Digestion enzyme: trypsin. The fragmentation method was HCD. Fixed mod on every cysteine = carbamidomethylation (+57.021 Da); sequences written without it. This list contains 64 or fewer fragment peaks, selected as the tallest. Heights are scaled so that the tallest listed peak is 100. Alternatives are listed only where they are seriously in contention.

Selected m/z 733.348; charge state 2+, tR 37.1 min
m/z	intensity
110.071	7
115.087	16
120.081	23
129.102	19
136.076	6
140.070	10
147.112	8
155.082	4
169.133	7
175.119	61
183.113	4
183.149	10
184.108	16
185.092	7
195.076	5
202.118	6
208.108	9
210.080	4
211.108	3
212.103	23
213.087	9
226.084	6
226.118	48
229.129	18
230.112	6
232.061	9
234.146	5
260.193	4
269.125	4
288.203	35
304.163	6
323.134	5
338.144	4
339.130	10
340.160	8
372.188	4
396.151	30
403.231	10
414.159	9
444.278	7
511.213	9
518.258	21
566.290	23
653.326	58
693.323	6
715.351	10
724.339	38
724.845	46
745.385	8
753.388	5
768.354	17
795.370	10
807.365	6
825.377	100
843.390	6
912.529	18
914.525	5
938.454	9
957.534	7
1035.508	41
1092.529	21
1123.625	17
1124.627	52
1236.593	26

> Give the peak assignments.
175.12: y1 +R
304.16: y2 +E
403.23: y3 +V
566.29: y4 +Y
653.33: y5 +S
768.35: y6 +N(+0.98)
825.38: y7 +G
938.45: y8 +L
1035.51: y9 +P
518.26: y9++
1092.53: y10 +G
1236.59: y12 +GS
230.11: b2 +QT
807.37: y7-H2O
212.10: b2-H2O
213.09: b2-NH3
269.13: b3-H2O
414.16: b5-NH3
511.21: b6-NH3
795.37: b9-H2O
202.12: a2
724.34: parent-H2O++
724.85: parent-NH3++
155.08: int(GP)
136.08: immonium Y

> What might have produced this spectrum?
* QTGSGPLGN(+0.98)SYVER | almost certain

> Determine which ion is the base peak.
m/z 825.377 represents y7, namely the last 7 residues (GNSYVER), charge 1+.